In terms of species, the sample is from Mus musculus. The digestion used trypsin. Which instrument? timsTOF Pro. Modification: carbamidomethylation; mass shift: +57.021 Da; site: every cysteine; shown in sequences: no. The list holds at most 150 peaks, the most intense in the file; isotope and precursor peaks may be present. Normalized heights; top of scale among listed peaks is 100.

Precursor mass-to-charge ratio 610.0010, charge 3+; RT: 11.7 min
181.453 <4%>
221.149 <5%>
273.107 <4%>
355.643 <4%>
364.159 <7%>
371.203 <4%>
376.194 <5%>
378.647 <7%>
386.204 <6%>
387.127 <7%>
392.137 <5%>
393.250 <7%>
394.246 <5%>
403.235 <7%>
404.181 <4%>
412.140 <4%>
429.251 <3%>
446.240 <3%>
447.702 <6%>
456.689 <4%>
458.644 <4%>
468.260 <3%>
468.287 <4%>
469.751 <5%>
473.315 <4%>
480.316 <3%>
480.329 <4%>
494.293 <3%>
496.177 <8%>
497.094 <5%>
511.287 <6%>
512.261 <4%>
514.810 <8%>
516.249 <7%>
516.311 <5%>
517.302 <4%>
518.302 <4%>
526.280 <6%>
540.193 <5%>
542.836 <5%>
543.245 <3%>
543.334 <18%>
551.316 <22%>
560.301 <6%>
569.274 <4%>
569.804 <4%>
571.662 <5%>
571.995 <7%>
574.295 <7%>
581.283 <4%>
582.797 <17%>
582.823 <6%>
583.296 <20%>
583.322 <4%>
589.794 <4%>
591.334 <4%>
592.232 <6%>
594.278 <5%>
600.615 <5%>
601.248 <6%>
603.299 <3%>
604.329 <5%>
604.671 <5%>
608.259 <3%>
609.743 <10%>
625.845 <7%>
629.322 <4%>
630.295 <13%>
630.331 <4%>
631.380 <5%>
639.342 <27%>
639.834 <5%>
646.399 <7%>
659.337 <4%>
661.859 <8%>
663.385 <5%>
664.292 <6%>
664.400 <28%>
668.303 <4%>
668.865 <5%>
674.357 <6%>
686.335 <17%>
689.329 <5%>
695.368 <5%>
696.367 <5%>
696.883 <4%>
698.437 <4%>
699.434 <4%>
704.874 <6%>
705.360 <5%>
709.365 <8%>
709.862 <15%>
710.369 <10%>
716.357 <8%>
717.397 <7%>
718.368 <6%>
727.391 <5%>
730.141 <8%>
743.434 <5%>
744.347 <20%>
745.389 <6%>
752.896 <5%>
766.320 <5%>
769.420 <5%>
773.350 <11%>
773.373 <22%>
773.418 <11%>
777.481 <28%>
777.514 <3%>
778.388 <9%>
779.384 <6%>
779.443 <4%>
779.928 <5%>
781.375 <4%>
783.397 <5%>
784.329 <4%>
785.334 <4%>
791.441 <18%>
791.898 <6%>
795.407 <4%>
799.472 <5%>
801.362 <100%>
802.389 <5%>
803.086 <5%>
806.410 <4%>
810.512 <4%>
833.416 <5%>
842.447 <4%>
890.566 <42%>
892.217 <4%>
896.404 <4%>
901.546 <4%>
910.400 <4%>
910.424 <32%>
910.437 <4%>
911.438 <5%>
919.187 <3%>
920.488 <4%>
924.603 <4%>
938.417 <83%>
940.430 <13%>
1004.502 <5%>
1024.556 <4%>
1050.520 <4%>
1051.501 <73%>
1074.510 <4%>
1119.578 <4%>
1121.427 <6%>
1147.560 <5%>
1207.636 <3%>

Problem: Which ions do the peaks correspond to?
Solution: 393.25 = y3 +FVK | 494.29 = y4 +T | 551.32 = y5 +G | 664.40 = y6 +L | 777.48 = y7 +I | 890.57 = y8 +L | 542.84 = y10^2 +GH | 516.25 = b4 | 630.30 = b5 +N | 744.35 = b6 +N | 801.36 = b7 +G | 938.42 = b8 +H | 1051.50 = b9 +L | 582.80 = b10^2 +I | 639.34 = b11^2 +L | 718.37 = b13^2 +GT | 791.90 = b14^2 +F | 646.40 = y6-H2O | 591.33 = y11-NH3^2 | 364.16 = b6-NH3^2 | 784.33 = b7-NH3 | 1147.56 = b10-NH3 | 659.34 = b12-NH3^2 | 709.37 = b13-H2O^2 | 709.86 = b13-NH3^2 | 783.40 = b14-NH3^2 | 910.42 = a8 | 604.33 = precursor-NH3^3 | 583.30 = b10^2+i | 710.37 = b13-NH3^2+i | 785.33 = b7-NH3+i

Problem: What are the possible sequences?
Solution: DRPFNNGHLILGTFVK, near certain

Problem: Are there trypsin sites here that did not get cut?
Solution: No, none.